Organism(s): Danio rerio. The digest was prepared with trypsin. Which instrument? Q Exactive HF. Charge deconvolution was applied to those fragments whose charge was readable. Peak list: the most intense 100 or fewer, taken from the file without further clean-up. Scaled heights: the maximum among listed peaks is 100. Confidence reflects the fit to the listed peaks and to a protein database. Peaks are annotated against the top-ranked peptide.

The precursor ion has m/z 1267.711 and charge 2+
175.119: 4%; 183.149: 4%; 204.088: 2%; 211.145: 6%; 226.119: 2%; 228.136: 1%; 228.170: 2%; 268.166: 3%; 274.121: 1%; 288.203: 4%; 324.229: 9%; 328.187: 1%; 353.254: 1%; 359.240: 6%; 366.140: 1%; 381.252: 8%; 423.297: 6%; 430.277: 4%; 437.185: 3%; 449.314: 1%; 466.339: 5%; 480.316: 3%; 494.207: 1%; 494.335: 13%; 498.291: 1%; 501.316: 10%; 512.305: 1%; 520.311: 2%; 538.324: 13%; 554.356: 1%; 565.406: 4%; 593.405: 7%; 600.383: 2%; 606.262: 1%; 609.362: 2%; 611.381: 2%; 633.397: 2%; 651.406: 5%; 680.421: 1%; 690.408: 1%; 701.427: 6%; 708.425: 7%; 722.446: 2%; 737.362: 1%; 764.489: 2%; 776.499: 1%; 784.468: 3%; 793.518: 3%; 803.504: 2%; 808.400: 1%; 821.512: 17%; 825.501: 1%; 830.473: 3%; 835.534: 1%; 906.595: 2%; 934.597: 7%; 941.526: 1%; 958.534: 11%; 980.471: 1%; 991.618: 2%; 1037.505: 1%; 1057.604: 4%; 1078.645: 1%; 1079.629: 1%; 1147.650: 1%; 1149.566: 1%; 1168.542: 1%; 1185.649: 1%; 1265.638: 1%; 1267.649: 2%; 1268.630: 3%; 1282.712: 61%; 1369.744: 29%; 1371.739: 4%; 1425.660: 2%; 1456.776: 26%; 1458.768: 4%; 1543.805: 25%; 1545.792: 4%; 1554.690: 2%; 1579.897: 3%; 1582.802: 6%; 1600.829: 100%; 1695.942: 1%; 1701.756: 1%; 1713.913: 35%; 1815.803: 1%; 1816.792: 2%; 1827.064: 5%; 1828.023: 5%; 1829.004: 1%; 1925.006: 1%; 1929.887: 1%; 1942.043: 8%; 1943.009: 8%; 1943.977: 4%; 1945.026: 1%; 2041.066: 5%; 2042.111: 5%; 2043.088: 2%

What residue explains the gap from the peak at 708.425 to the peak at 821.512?
For a gap of 113.087, the match is leucine or isoleucine (L/I), with residue mass 113.084.

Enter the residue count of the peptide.
Residues: 25.

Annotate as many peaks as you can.
y(1): 175.119
internal LP-CO: 183.149
internal LP: 211.145
internal PQ: 226.119
internal QV: 228.136
b(3): 268.166
y(2): 288.203
internal LPL: 324.229
internal LVD: 328.187
a(4): 353.254
y(3): 359.240
b(4): 381.252
internal PLLV: 423.297
y(4): 430.277
a(5): 466.339
b(5): 494.335
y(5): 501.316
internal PLLVD: 538.324
a(6): 565.406
b(6): 593.405
y(6): 600.383
internal PLLVDL: 651.406
y(7): 701.427
b(7): 708.425
a(8): 793.518
b(8)-H2O: 803.504
b(8): 821.512
y(8): 830.473
b(9): 934.597
y(9): 958.534
b(10): 991.618
y(10): 1057.604
b(11): 1078.645
y(11): 1185.649
y(12): 1282.712
y(13): 1369.744
y(14): 1456.776
y(15): 1543.805
y(16): 1600.829
y(17): 1713.913
y(19)-NH3: 1925.006

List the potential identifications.
GLPLLVDLLGSSSPQVQETVAAALR (0.99)

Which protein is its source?
Plakophilin 1b (pkp1b, E7FBR0), residues 294 to 318.

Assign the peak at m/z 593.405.
m/z 593.405, ion b(6), the first 6 residues (GLPLLV), charge 1+.

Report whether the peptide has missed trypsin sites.
No.

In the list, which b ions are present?
b3, b4, b5, b6, b7, b8, b9, b10 and b11.